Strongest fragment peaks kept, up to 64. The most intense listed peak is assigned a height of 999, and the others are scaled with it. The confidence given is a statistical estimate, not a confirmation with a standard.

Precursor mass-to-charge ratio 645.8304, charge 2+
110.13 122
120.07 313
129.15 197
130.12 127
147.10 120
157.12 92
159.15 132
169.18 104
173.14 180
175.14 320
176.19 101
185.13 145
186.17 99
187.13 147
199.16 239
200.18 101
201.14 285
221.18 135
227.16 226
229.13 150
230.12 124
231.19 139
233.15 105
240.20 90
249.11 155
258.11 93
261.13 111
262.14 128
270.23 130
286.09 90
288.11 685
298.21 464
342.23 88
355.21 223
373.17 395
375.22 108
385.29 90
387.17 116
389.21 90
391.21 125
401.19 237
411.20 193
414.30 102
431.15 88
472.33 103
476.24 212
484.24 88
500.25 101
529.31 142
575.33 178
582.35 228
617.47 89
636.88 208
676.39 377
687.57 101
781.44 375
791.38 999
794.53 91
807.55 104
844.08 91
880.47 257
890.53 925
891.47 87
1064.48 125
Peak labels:
175.14	y1
262.14	y2
375.22	y3
476.24	y4
575.33	y5
676.39	y6
791.38	y7
890.53	y8
617.47	y11 2+
173.14	b2
288.11	b3
401.19	b4
500.25	b5
157.12	y1-H2O
373.17	a4
472.33	a5
636.88	precursor-H2O 2+
891.47	y8 isotope
Leading candidate: GDDIVDTVTLSR
Probability correct: 0.99
Lower-ranked matches: nothing close
Mods: none
Mass error: -0.0 ppm
Cleavages seen: 11 of 11
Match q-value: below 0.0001
Observed mass: 1289.646 Da
Residues whose order the peaks leave open: none

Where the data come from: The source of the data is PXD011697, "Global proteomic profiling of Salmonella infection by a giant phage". Species: Salmonella phage SPN3US. Conditions of this sample: material: cells; medium: M9CA medium with glucose. Digest: trypsin. For these measurements the instrument was Orbitrap Fusion Lumos. The fragment scans are low resolution (about ±0.5 m/z).